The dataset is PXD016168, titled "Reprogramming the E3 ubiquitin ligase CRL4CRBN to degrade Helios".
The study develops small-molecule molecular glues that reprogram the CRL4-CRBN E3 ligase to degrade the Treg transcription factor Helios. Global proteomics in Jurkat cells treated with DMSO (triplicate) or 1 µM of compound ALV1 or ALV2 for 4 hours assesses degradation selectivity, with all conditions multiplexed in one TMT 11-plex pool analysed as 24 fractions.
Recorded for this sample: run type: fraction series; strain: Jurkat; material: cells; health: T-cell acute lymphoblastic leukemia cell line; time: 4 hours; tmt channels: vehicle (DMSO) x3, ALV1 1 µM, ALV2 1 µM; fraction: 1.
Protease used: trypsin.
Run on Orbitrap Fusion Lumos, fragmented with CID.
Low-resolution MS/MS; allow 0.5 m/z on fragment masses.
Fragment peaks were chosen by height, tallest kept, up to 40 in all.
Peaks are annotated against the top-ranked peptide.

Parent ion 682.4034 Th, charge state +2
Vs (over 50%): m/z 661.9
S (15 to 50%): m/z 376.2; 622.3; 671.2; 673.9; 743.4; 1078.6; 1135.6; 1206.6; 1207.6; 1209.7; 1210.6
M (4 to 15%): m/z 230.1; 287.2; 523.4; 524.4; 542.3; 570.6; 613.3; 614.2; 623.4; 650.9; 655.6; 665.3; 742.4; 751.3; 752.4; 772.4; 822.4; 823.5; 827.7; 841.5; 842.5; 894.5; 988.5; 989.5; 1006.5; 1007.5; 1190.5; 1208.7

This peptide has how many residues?
Residues: 9.

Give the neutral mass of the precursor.
M = (m/z − 1.00728) × 2 = 1362.792 Da.

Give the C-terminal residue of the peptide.
K (lysine).

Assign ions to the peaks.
{"b1": 287.2, "y1": 376.2, "y2": 523.4, "b4": 542.3, "b5": 613.3, "y3": 622.3, "y3 13C": 623.4, "b6": 742.4, "y4": 751.3, "y5": 822.4, "b7-H2O": 823.5, "b7": 841.5, "b8": 988.5}

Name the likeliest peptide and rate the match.
  [+229.1629]-GPSAAEVFK[+229.1629] - 0.99

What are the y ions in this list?
y1, y2, y3, y4 and y5.

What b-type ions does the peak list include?
b1, b4, b5, b6, b7 and b8.

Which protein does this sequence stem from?
Kelch repeat and BTB domain-containing protein 6 (KBTBD6, Q86V97), residues 255 to 263 (other genes whose proteins hold it: 1).

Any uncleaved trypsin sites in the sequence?
No missed sites.